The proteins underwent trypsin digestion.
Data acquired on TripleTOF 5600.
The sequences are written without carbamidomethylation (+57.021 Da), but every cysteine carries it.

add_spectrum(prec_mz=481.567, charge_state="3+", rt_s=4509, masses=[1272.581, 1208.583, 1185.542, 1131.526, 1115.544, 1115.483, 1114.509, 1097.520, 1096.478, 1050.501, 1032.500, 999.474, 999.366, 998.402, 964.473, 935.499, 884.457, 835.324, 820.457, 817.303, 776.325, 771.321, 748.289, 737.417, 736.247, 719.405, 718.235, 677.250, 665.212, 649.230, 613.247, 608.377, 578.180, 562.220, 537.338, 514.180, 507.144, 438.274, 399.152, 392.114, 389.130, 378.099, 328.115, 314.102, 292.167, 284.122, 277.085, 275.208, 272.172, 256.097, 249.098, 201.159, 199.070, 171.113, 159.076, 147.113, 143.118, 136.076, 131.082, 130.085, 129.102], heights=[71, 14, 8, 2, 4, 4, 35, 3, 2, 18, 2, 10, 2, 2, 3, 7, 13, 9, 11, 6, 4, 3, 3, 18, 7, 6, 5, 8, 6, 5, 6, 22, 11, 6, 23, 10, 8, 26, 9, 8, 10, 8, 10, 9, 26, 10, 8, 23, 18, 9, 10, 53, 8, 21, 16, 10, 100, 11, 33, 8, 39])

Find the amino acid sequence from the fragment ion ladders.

At charge 3+, a precursor m/z of 481.567 gives a neutral mass of 1441.679 Da.

Series: y; read from: C-terminus; start: water plus a proton (19.018):
y1 147.113: +128.095 = K
y2 275.208: +128.095 = K
y3 438.274: +163.066 = Y
y4 537.338: +99.064 = V
y5 608.377: +71.039 = A
y6 737.417: +129.040 = E
y7 884.457: +147.040 = M(+15.99)
y8 999.474: +115.017 = D
y9 1114.509: +115.035 = D
y10 1185.542: +71.033 = A
y11 1272.581: +87.039 = S
End of the y ladder to MH+: 170.11 = a mass that would fit A + V, or G + L/I

b ions in order from the N-terminus, measured from a proton (1.007):
b2 171.113: +170.106 = a mass that would fit A + V, or G + L/I
b? 835.324: +664.211 = residues left unassigned

Result: <gap 170.106>SADDM[+15.9949]EAVYKK, incomplete where a mass is shown.

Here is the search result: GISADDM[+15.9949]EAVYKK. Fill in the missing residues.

The gap of 170.106 is GI, calculated 170.106.
The peptide's calculated mass is 1441.676 Da.

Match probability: 0.99
Peak identities:
y1 +K	147.113
y2 +K	275.208
y3 +Y	438.274
y4 +V	537.338
y5 +A	608.377
y6 +E	737.417
y7 +M[+15.9949]	884.457
y8 +D	999.474
y9 +D	1114.509
y10 +A	1185.542
y11 +S	1272.581
b2 +GI	171.113
b8	835.324
y1-H2O	129.102
y1-NH3	130.085
y6-H2O	719.405
y7-CH4SO	820.457
y11-CH4SO	1208.583
b8-CH4SO	771.321
b8-H2O	817.303
a2	143.118
int. SA-CO	131.082
int. SA	159.076
int. M[+15.9949]E	277.085
int. YK	292.167
int. DDM[+15.9949]	378.099
int. SADD	389.130
int. DM[+15.9949]E	392.114
immonium Y	136.076